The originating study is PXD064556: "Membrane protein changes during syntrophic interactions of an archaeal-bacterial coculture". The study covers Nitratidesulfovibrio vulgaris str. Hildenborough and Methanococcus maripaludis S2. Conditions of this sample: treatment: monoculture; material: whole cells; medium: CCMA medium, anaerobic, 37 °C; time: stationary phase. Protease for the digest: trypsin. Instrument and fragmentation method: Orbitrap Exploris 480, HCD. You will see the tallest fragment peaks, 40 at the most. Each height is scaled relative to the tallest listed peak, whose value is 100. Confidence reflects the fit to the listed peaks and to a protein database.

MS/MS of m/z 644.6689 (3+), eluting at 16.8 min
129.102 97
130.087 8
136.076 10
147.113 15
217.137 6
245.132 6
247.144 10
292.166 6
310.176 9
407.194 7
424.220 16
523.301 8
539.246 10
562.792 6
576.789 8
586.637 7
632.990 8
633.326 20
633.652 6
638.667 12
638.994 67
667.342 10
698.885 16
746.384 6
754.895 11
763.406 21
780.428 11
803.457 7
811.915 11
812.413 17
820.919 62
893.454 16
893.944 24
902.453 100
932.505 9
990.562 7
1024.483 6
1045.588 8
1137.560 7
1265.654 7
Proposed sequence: KYDESRYPILKDNYK (almost certain)
Formula: C88H134N22O27
Calculated mass: 1930.9789 Da
Precursor error: +3.1 ppm
Matched intensity: 87%
Backbone bonds with an ion: 11 of 14
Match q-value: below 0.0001
Protein match: Replication protein A (rpa, Q6LYF9)
Taxon: Methanococcus maripaludis
Measured neutral mass: 1930.985 Da
Order taken from the database: S5-Y7, P8-I9
Fragment annotation: {"129.10": "y1-H2O", "130.09": "y1-NH3", "136.08": "imm(Y)", "147.11": "y1", "292.17": "b2", "310.18": "y2", "407.19": "b3", "424.22": "y3", "539.25": "y4", "576.79": "b9++", "633.33": "b10++", "638.67": "prec-H2O+++", "638.99": "prec-NH3+++", "667.34": "y5", "698.89": "y11++", "746.38": "b12-NH3++", "754.90": "b12++", "763.41": "y12++", "780.43": "y6", "811.92": "b13++", "812.41": "y13-NH3++", "820.92": "y13++", "893.45": "b14++", "893.94": "y14-NH3++", "902.45": "y14++", "990.56": "y8", "1265.65": "b10"}